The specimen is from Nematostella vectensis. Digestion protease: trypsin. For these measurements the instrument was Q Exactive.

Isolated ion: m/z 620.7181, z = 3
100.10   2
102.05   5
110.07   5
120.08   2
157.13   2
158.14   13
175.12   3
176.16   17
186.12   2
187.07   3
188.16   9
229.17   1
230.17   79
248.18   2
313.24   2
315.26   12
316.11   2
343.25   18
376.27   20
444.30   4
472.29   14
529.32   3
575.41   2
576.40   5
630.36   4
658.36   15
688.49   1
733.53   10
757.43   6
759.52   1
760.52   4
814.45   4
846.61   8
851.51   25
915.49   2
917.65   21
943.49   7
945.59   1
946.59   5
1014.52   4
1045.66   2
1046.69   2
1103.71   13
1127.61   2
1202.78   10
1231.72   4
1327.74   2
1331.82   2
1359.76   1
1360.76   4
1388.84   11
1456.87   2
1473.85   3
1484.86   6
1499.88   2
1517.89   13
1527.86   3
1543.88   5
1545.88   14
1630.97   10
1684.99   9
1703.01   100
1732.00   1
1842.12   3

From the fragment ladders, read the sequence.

A precursor at m/z 620.7181 with charge 3+ means a neutral mass of 1859.132 Da.

y series (read from the C-terminus; start 19.018, water plus a proton):
y1 376.27: +357.25 = K(+229.16)
y2 733.53: +357.26 = K(+229.16)
y3 846.61: +113.08 = L/I
y4 917.65: +71.04 = A
y5 1046.69: +129.04 = E
y6 1103.71: +57.02 = G
y7 1202.78: +99.07 = V
y8 1331.82: +129.04 = E
y9 1388.84: +57.02 = G
y10 1517.89: +129.05 = E
MH+ - last y ion: 342.25 = L/I with the terminal +229.16

Series: b; read from: N-terminus; start: a proton (1.007):
b1 343.25: +342.24 = L/I with the terminal +229.16
b2 472.29: +129.04 = E
b3 529.32: +57.03 = G
b4 658.36: +129.04 = E
b5 757.43: +99.07 = V
b6 814.45: +57.02 = G
b7 943.49: +129.04 = E
b8 1014.52: +71.03 = A
b9 1127.61: +113.09 = L/I
b10 1484.86: +357.25 = K(+229.16)
What remains between the final b ion and the whole peptide (MH+, less water)? 357.27 = K(+229.16)

The peptide (+229.16)-LEGEVGEALK(+229.16)K(+229.16) is the match, with a theoretical mass of 1859.134 Da. Note that the steps do not separate L from I.

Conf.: confident
Annotation: {"230.17": "tag ion", "917.65": "y4", "376.27": "y1", "343.25": "b1", "658.36": "b4", "472.29": "b2", "1103.71": "y6", "1517.89": "y10", "315.26": "a1", "1388.84": "y9", "1202.78": "y7", "733.53": "y2", "846.61": "y3", "943.49": "b7", "757.43": "b5", "1484.86": "b10", "102.05": "E immonium", "1014.52": "b8", "630.36": "a4", "814.45": "b6", "444.30": "a2", "529.32": "b3", "1499.88": "y10-H2O", "316.11": "internal EGE", "1127.61": "b9", "1046.69": "y5", "1331.82": "y8", "915.49": "a7", "1456.87": "a10"}